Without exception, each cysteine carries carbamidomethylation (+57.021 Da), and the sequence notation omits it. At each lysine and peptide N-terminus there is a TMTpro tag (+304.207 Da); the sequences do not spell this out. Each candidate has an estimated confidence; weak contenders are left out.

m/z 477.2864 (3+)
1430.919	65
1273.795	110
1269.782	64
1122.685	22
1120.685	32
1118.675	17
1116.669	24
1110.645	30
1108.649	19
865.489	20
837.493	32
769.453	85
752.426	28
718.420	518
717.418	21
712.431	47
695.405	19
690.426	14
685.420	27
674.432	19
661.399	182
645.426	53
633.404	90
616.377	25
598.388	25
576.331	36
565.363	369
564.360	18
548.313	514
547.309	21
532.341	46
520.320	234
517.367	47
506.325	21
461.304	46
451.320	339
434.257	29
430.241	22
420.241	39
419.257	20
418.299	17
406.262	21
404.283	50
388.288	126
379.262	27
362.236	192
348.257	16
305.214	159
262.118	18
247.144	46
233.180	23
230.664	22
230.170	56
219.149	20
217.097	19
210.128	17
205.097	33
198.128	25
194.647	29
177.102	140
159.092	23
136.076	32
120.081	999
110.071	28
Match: GWLGFNK (confidence 99%)
Mods: only the fixed ones | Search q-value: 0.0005 | Source protein: Superoxide dismutase [Mn], mitochondrial (Sod2, P07895) | Measured neutral mass: 1428.837 Da | Termini: one end was not made by the enzyme | Order taken from the database: none
Labelled peaks: 120.08 immonium F, 718.42 b4, 548.31 b2, 565.36 y2, 451.32 y1, 520.32 a2, 362.24 b1, 661.40 b3, 305.21 whole tag, 177.10 int. GF-CO, 633.40 a3, 769.45 y4, 712.43 y3, 205.10 int. GF, 837.49 a5, 752.43 y4-NH3, 159.09 immonium W, 865.49 b5, 695.41 y3-NH3, 262.12 int. FN, 690.43 a4

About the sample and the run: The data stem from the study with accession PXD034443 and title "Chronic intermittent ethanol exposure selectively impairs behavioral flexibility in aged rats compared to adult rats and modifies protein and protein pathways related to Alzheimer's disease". The sample was prepared from Rattus norvegicus. Sample details: material: hippocampus; time: young adult (8 weeks old at start); tmt mix: ethanol gavage and water gavage rats; fraction: 24. The peptides come from proteins digested with trypsin. Instrument: Q Exactive HF.